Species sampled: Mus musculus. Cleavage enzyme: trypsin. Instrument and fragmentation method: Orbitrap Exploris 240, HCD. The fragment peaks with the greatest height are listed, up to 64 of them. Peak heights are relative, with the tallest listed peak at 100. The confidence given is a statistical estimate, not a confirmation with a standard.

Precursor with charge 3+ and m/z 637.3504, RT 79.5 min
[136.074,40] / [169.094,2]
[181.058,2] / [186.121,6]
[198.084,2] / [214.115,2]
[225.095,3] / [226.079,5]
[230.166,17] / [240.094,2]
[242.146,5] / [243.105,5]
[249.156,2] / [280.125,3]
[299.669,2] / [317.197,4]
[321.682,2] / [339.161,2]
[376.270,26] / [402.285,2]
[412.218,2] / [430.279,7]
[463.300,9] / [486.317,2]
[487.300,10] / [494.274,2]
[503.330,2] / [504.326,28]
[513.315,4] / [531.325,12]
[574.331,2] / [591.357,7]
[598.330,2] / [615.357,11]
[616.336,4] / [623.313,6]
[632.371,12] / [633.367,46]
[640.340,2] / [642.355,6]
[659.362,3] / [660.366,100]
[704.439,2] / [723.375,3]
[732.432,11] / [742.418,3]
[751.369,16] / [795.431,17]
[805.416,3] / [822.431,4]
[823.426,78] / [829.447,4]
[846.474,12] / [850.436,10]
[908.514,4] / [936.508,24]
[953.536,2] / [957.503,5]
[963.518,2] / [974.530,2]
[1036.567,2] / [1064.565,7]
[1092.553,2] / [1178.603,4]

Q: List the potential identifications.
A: [TMT6plex]-SLTEYLQNVEQK[TMT6plex]
P(correct): 0.99
Close rivals: none

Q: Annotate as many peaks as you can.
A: b4 (660.366); b5 (823.426); y3 (633.367); imm(Y) (136.074); y2 (504.326); y1 (376.270); b6 (936.508); a5 (795.431); intact tag (230.166); y5 (846.474); b3 (531.325); a4 (632.371); y4 (732.432); y3-18 (615.357); y2-17 (487.300); b7 (1064.565); b2 (430.279); int. NV-28 (186.121); b4-18 (642.355); int. QN (243.105); y6-17 (957.503); int. LQ (242.146); b3-18 (513.315); b1 (317.197); y5-17 (829.447); a6 (908.514); b8 (1178.603); y3-17 (616.336); b5-18 (805.416); y6 (974.530); y2-18 (486.317); a2 (402.285); a3 (503.330); int. NV (214.115); a7 (1036.567)

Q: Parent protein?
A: Kinesin-1 heavy chain (Kif5b, Q61768), residues 645 to 656.

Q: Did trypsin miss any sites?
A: Missed sites: 0.

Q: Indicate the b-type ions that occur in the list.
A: b1, b2, b3, b4, b5, b6, b7 and b8.